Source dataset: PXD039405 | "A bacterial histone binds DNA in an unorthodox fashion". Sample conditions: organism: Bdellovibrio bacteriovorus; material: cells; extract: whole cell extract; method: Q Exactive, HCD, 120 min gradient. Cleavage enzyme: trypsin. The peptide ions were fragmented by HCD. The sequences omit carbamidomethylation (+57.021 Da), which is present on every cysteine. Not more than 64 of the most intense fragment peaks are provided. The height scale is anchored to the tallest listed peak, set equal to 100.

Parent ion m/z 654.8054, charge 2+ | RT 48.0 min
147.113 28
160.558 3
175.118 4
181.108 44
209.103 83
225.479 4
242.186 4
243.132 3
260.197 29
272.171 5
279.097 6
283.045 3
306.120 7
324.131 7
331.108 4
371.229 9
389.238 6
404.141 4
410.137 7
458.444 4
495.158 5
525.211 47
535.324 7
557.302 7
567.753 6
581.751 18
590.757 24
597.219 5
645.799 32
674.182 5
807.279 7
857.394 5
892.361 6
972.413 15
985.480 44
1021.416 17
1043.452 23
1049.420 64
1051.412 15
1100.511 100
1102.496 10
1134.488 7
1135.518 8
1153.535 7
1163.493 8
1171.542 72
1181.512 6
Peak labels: 147.113 (y_1 +K), 260.197 (y_2 +L), 389.238 (y_3 +E), 985.480 (y_9), 1100.511 (y_10 +D), 1171.542 (y_11 +A), 209.103 (b_2 +HA), 324.131 (b_3 +D), 807.279 (b_8), 1049.420 (b_10 +IE), 525.211 (b_10(2+)), 581.751 (b_11(2+) +L), 242.186 (y_2-H2O), 371.229 (y_3-H2O), 1153.535 (y_11-H2O), 306.120 (b_3-H2O), 181.108 (a_2), 1021.416 (a_10), 645.799 (prec-H2O(2+)), 243.132 (int IE)
Likeliest peptide: HADGSSETIELK with a sodium ion in place of a proton (+21.982 Da) (unlocalised)
Confidence in the match: 90%
Protein: Aconitate hydratase A (leuC, Q6MJJ3)
Location: 718-729
Organism: Bdellovibrio bacteriovorus